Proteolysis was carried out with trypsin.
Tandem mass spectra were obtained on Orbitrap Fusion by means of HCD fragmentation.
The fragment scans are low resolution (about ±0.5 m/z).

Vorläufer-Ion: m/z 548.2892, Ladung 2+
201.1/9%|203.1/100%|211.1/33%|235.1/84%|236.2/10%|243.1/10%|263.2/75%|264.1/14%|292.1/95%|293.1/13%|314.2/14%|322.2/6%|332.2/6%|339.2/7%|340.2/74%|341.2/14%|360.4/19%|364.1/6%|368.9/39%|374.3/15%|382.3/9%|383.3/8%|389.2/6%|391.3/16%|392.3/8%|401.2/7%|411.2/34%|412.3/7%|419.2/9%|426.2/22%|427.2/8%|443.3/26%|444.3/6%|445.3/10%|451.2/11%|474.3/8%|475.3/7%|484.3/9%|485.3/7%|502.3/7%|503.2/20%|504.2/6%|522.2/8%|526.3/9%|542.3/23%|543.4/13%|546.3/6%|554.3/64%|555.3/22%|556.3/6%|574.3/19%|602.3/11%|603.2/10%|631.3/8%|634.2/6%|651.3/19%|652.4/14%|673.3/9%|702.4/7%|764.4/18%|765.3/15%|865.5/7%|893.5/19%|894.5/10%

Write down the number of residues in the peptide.
Number of residues: 9.

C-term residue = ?
Leucine or isoleucine, symbol L/I.

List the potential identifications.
{"YVYQPIEAL": "confident"}

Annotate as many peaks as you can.
203.1 [y(2)], 332.2 [y(3)], 445.3 [y(4)], 542.3 [y(5)], 263.2 [b(2)], 426.2 [b(3)], 554.3 [b(4)], 651.3 [b(5)], 764.4 [b(6)], 893.5 [b(7)], 314.2 [y(3)-H2O], 634.2 [b(5)-NH3], 235.1 [a(2)], 526.3 [a(4)], 865.5 [a(7)], 555.3 [b(4) isotope], 894.5 [b(7) isotope]

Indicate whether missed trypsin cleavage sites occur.
No, none.